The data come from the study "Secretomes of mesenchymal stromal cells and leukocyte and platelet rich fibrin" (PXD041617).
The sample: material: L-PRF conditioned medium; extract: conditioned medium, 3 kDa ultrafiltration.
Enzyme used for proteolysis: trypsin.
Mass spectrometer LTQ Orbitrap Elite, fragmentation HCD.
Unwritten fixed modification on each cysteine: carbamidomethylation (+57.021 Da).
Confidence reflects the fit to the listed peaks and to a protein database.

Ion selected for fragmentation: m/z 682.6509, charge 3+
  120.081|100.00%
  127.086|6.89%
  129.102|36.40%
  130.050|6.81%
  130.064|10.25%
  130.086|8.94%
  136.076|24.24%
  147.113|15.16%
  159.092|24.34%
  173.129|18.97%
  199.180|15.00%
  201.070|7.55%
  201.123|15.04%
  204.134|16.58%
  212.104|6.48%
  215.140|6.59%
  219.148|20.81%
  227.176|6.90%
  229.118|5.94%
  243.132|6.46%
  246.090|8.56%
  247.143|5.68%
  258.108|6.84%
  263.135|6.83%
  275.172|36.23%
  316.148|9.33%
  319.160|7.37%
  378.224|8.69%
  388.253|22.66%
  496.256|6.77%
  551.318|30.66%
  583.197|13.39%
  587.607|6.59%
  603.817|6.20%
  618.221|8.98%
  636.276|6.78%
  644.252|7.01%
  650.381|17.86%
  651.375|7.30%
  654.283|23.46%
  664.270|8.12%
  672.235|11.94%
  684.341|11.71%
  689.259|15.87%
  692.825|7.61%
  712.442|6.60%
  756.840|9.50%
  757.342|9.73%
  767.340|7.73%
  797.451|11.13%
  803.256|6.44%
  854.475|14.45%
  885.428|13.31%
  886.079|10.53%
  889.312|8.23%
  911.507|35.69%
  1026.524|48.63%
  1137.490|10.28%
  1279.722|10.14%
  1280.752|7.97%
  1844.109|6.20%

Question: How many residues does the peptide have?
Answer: It has 20 residues.

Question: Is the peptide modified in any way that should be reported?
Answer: No modifications to list.

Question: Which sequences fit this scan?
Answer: MNGEADAMSLDGGFVYIAGK (near certain)

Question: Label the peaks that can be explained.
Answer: 120.081 F immonium; 129.102 y1-H2O; 130.086 y1-NH3; 136.076 Y immonium; 147.113 y1; 173.129 internal SL-CO; 201.123 internal SL; 204.134 y2; 219.148 internal FV-CO; 229.118 internal LD; 246.090 b2; 247.143 internal FV; 258.108 internal GEA; 275.172 y3; 316.148 internal SLD; 388.253 y4; 551.318 y5; 618.221 b6; 650.381 y6; 672.235 b7-NH3; 689.259 b7; 797.451 y7; 803.256 b8-NH3; 854.475 y8; 889.312 b9-H2O; 911.507 y9; 1026.524 y10

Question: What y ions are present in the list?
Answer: y1, y2, y3, y4, y5, y6, y7, y8, y9 and y10.

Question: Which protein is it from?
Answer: Serotransferrin (TF, P02787), residues 401 to 420.

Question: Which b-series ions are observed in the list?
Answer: b2, b6 and b7.